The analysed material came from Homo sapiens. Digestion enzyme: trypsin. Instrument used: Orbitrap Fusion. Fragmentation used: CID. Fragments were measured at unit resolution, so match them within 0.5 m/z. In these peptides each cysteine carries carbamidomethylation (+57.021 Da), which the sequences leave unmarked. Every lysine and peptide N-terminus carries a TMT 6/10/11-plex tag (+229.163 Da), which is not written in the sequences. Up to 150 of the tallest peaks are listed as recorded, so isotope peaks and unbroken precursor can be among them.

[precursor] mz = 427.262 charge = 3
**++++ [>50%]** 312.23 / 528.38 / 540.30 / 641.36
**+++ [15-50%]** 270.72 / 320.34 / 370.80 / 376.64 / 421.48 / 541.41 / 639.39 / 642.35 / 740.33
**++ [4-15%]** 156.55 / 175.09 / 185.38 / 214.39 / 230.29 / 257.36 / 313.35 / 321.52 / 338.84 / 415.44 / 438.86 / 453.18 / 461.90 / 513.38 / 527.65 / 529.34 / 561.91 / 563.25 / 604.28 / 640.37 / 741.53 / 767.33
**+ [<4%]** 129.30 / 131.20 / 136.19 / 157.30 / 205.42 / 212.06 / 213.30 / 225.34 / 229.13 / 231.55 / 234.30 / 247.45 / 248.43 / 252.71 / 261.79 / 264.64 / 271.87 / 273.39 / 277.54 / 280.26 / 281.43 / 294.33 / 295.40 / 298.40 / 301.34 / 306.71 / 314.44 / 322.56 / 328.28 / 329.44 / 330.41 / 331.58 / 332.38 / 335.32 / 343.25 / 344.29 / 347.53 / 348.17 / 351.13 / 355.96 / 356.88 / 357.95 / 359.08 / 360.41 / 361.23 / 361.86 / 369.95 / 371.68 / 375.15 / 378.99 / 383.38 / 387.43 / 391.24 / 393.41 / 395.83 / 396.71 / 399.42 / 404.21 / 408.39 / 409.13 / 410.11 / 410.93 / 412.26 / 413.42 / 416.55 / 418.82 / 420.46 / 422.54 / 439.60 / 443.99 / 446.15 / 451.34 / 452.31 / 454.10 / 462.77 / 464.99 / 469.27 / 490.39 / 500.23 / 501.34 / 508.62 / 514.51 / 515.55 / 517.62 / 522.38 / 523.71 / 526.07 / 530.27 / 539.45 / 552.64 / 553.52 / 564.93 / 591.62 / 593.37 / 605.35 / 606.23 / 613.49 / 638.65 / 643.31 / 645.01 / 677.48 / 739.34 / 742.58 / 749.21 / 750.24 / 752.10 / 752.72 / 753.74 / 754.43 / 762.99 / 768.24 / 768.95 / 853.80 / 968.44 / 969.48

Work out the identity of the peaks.
y2^2+ = 156.55, y1 = 175.09, y4^2+ = 270.72, y2 = 312.23, y5^2+ = 320.34, b6^2+ = 370.80, y6^2+ = 376.64, y3-18 = 409.13, parent-18^3+ = 421.48, y8^2+ = 461.90, y4-18 = 522.38, b4 = 528.38, b4 isotope = 529.34, y4 = 540.30, y4 isotope = 541.41, b9^2+ = 553.52, y5 = 639.39, y5 isotope = 640.37, b5 = 641.36, b5 isotope = 642.35

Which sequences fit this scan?
AGGLLVIDHR
Est. probability: 0.99

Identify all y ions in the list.
y1, y2, y4, y5, y6 and y8.